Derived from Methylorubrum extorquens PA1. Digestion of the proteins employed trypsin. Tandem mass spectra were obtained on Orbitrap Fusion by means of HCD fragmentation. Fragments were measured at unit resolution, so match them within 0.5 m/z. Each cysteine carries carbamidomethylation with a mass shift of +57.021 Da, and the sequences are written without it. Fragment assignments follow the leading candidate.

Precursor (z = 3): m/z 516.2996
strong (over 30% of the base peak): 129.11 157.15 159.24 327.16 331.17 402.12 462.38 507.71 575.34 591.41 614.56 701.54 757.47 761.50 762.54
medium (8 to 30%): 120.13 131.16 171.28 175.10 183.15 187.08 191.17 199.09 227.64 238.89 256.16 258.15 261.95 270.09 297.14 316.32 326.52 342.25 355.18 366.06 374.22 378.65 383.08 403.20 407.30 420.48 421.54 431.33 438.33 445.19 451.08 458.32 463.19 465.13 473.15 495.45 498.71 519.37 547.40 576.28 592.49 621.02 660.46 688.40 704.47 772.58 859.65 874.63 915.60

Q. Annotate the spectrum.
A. [(331.17, "y3 +ALK"), (614.56, "y6 +VLA"), (701.54, "y7 +S"), (772.58, "y8 +A"), (859.65, "y9 +S"), (431.33, "b4"), (575.34, "b6 +SG"), (688.40, "b7 +L"), (129.11, "y1-H2O"), (757.47, "b8-H2O"), (458.32, "b10-H2O++"), (183.15, "a2"), (576.28, "b6 13C")]

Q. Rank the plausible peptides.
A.
- LPGYSGLSASVLAALK (confidence 99%)

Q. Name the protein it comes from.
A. 3-deoxy-D-manno-oct-2-ulosonic acid (Kdo) hydroxylase (TK0001_0757, A0A2N9AJ37), residues 209 to 224; number of other genes with the same peptide: 2.

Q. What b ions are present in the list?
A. b4, b6 and b7.

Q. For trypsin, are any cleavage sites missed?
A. It has none.

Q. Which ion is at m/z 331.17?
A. m/z 331.17: y3, the last 3 residues (ALK), charge 1+.